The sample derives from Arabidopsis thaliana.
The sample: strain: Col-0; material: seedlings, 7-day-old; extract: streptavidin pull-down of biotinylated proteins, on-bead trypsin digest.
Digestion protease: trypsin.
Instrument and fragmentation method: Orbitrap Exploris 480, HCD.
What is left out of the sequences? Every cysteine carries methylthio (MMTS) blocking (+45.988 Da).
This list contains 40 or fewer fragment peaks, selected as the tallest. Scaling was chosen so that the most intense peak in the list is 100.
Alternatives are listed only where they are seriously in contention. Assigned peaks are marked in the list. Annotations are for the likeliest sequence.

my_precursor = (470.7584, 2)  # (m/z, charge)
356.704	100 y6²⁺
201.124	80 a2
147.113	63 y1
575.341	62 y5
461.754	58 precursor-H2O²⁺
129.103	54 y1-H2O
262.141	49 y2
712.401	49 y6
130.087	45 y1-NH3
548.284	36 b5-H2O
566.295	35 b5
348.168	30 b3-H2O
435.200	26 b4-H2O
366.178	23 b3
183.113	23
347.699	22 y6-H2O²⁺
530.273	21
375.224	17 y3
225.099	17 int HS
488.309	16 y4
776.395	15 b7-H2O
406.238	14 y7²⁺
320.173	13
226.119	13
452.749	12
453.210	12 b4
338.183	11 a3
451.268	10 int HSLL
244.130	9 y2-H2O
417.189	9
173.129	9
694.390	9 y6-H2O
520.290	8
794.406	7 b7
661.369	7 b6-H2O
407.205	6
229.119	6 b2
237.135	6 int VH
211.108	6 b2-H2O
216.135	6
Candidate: EVHSLLDK
Confidence: secure, 99%
Other possibilities: none close
PTMs: none; Share of listed intensity explained: 88%; Backbone bonds with an ion: 7 of 7; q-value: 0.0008; Neutral mass: 939.502 Da